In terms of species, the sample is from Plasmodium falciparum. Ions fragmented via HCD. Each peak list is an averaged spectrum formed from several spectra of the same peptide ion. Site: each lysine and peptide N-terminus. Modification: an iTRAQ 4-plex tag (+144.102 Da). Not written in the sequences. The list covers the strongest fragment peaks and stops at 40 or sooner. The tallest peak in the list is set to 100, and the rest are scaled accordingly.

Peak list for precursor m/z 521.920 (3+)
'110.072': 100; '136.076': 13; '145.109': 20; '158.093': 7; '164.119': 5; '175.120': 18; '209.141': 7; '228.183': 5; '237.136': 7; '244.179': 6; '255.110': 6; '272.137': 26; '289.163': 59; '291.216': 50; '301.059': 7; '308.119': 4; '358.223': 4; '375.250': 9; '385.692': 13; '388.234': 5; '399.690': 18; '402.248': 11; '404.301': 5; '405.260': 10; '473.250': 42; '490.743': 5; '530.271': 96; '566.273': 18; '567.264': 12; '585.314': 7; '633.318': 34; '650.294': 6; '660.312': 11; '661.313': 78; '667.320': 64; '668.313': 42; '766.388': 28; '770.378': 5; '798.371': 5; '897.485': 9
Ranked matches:
1) VNDGMHVTYNNR | 99%
Elemental formula: C62[13C]3H102N21[15N]O21S; Monoisotopic mass: 1562.7382 Da; Explained intensity: 81%; Order not shown by the fragments: Y9-N10
Fragment ions:
175.12: y(1)
289.16: y(2)
566.27: y(4)
667.32: y(5)
766.39: y(6)
244.18: b(1)
358.22: b(2)
473.25: b(3)
530.27: b(4)
661.31: b(5)
798.37: b(6)
399.69: b(6)(2+)
158.09: y(1)-NH3
272.14: y(2)-NH3
650.29: y(5)-NH3
490.74: b(8)-H2O(2+)
633.32: a(5)
770.38: a(6)
209.14: internal HV-CO
237.14: internal HV
110.07: imm H
136.08: imm Y
145.11: whole tag
668.31: y(5) 13C